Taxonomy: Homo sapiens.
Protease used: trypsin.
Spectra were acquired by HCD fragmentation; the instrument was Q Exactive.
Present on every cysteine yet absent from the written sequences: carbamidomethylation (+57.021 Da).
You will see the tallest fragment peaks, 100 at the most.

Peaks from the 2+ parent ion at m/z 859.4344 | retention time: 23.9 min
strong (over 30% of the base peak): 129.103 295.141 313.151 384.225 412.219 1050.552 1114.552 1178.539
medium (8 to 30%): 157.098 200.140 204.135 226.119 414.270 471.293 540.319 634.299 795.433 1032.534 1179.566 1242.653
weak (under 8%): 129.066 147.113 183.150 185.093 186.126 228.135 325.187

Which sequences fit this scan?
SPQVKPASTM(ox)GM(ox)GPLGK
Confidence: 0.99

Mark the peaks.
y1: 147.11
y2: 204.14
y4: 414.27
y5: 471.29
y12: 1178.54
b2: 185.09
b3: 313.15
b4: 412.22
b5: 540.32
b8: 795.43
y1-H2O: 129.10
y2-H2O: 186.13
y12-CH4SO: 1114.55
y13-CH4SO: 1242.65
b3-H2O: 295.14
a2: 157.10
a4: 384.23
int(QV-CO): 200.14
int(PQ): 226.12
int(QV): 228.14
int(PQV): 325.19

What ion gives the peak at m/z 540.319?
mz=540.319; ion=b5; description=the first 5 residues (SPQVK), charge 1+

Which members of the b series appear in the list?
b2, b3, b4, b5 and b8.

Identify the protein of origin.
Treacle protein (TCOF1, Q13428), residues 503 to 519.